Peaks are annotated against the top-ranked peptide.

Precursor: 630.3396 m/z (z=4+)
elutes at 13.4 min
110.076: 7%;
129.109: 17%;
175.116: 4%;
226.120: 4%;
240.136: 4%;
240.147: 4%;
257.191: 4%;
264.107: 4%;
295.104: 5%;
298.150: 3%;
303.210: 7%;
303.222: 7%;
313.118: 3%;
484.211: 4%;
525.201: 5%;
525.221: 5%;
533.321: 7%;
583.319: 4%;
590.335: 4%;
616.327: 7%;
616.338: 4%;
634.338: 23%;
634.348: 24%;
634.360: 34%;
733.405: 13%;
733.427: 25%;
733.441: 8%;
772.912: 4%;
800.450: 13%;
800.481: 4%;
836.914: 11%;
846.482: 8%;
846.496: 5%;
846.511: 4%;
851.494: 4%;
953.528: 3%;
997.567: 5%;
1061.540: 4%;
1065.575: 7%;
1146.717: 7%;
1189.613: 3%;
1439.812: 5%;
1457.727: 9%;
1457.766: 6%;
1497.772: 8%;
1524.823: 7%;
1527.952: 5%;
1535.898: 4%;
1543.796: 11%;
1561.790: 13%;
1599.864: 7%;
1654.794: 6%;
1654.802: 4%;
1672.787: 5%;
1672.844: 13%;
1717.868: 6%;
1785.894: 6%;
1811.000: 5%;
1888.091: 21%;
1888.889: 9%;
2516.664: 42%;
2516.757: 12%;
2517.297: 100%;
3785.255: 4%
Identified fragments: 733.427 = y6+, 634.348 = y5+, 1672.844 = b15+, 836.914 = b15++, 1457.727 = b13+, 303.210 = y2+, 1065.575 = b10-H2O+, 1785.894 = b16+, 616.338 = y5-H2O+, 1654.802 = b15-H2O+, 484.211 = b5+, 846.511 = y7+, 175.116 = y1+
Possible identities:
#1 [-17.0265]-QDVGTKTTIRLM[+15.9949]NSQLVTTEKR: 90%
Modifications: cyclisation to pyroglutamate on the N-terminus and oxidation on M12; Molecular formula: C105H184N32O37S; Precursor error: +2.9 ppm; Bonds covered: 7 of 21; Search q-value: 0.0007; Species: Homo sapiens; Order not shown by the fragments: Q1-T5, K6-N13, S14-Q15, T18-E20

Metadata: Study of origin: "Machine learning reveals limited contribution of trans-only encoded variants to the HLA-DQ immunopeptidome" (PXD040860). The biological source of the sample is Homo sapiens. Sample details: run type: fraction series; strain: IHW09084; material: HLA-homozygous B lymphoblastoid cells; medium: RPMI with 15% fetal bovine serum and sodium pyruvate; extract: HLA-DQ-bound peptides (SPVL3 antibody affinity eluate); fraction: RP-HPLC fraction 21. Peptides analyzed as is, no protease digest. MS instrument: TripleTOF 5600.